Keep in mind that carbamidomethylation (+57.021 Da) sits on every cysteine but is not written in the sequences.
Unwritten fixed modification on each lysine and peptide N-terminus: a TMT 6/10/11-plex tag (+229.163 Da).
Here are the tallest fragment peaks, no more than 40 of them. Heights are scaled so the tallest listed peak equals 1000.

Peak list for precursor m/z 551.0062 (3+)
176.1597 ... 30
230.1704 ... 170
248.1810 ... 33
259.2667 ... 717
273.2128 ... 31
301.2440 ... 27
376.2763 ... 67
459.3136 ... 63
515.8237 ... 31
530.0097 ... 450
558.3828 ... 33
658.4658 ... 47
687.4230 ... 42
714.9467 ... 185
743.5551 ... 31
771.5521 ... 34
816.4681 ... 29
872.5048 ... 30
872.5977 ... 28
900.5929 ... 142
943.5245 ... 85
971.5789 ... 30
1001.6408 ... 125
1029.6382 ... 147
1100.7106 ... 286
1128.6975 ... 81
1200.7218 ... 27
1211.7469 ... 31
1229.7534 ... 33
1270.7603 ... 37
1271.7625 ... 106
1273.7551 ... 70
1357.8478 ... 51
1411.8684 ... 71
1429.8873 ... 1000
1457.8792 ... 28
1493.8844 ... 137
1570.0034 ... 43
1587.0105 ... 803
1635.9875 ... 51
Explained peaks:
m/z 376.2763: y1 +K
m/z 658.4658: b2 +AK
m/z 771.5521: b3 +L
m/z 900.5929: b4 +E
m/z 1029.6382: b5 +E
m/z 1128.6975: b6 +V
m/z 459.3136: y2-64
m/z 558.3828: y3-64
m/z 687.4230: y4-64
m/z 816.4681: y5-64
m/z 1211.7469: b7-64
m/z 273.2128: a1
m/z 743.5551: a3
m/z 872.5977: a4
m/z 1001.6408: a5
m/z 1100.7106: a6
m/z 230.1704: whole tag
ID: AKLEEVM[Oxidation]K
ID confidence: good, 90%
Modified residues: oxidation on M7 | Monoisotopic mass: 1649.9995 Da | Backbone bonds with an ion: 6 of 7 | Protein match: Pyrimidine-nucleoside phosphorylase (pdp, P39142) | Taxon: Bacillus subtilis | Measured neutral mass: 1649.997 Da

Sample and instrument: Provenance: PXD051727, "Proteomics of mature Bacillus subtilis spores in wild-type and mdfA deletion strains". The sample was prepared from Bacillus subtilis PY79. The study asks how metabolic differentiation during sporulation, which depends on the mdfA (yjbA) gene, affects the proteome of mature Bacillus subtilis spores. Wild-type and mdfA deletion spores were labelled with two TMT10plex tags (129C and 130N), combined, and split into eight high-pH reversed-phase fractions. Sample details: strain: PY79; material: mature spores; extract: high pH reversed-phase peptide fraction; fraction: 5. Digestion of the proteins employed trypsin. Acquisition instrument: Orbitrap Fusion.